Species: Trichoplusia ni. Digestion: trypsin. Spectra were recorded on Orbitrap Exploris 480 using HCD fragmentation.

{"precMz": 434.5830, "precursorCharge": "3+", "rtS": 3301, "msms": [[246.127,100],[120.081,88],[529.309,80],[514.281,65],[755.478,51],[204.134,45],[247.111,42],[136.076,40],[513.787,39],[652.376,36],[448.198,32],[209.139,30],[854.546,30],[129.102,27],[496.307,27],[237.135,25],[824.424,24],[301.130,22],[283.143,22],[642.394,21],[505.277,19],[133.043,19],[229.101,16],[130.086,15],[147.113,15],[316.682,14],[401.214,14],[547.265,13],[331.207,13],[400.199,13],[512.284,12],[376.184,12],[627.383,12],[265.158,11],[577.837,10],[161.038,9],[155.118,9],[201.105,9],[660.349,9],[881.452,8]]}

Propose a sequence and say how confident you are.
FYHVLLPREK
How sure: 99%

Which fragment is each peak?
immonium F (120.081), y4 (529.309), y6 (755.478), immonium Y (136.076), b3 (448.198), internal-HV-CO (209.139), y7 (854.546), y1-H2O (129.102), y8++ (496.307), internal-HV (237.135), internal-YH (301.130), a2 (283.143), y5 (642.394), y1-NH3 (130.086), y1 (147.113), b4 (547.265), y8+++ (331.207), internal-YHV (400.199), y4-NH3 (512.284), y4++ (265.158), y9++ (577.837), b5 (660.349)